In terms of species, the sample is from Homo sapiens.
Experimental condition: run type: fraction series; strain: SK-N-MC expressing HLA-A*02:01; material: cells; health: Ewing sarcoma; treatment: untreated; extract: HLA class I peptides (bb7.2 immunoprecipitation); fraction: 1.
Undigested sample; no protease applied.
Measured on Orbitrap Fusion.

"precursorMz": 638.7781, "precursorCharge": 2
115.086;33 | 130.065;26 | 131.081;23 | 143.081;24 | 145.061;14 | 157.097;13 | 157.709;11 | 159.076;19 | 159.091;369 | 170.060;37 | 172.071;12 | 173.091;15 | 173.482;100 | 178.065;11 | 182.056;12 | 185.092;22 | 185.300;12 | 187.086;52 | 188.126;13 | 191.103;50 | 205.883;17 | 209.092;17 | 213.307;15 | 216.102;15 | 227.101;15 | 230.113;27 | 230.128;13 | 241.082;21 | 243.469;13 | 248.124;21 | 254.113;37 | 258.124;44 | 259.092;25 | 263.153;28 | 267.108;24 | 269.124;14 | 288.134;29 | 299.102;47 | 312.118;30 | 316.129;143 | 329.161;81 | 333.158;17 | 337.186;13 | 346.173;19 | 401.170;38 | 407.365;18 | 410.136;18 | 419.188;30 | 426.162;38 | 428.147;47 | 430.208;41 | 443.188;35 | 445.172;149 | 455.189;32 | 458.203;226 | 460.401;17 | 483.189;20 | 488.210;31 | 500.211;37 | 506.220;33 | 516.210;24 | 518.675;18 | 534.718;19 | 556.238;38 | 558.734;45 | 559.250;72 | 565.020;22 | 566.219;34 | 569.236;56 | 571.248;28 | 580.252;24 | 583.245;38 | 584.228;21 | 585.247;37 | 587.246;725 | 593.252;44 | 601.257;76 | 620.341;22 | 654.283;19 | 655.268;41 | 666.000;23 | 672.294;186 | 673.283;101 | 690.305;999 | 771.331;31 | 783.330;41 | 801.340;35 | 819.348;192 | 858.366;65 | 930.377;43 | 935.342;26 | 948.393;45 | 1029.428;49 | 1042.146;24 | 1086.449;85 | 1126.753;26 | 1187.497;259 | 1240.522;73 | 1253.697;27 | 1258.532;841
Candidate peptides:
- AAWEEPSSGNGTA (prob. 0.99)
Formula: C53H77N15O22
Precursor error: +3.8 ppm
Explained intensity: 66%
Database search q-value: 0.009
Source protein: Protein RCC2 (RCC2, Q9P258)
Position in protein: 9-21
Measured neutral mass: 1275.542 Da
Labelled peaks:
191.103 y_2
248.124 y_3
419.188 y_5
506.220 y_6
593.252 y_7
690.305 y_8
819.348 y_9
948.393 y_10
143.081 b_2
329.161 b_3
458.203 b_4
587.246 b_5
771.331 b_7
858.366 b_8
1029.428 b_10
1086.449 b_11
1187.497 b_12
173.091 y_2-18
230.113 y_3-18
488.210 y_6-18
672.294 y_8-18
673.283 y_8-17
801.340 y_9-18
930.377 y_10-18
569.236 b_5-18
115.086 a_2
430.208 a_4
559.250 a_5
131.081 int GT-28
145.061 int SG
157.097 int PS-28
159.076 int GT
172.071 int GN
185.092 int PS
209.092 int EP-18
227.101 int EP
230.128 int AW-28
241.082 int EE-18
258.124 int AW
259.092 int EE
288.134 int WE-28
316.129 int WE
443.188 int PSSGN
445.172 int WEE
500.211 int PSSGNG
516.210 int AWEE
159.091 W immonium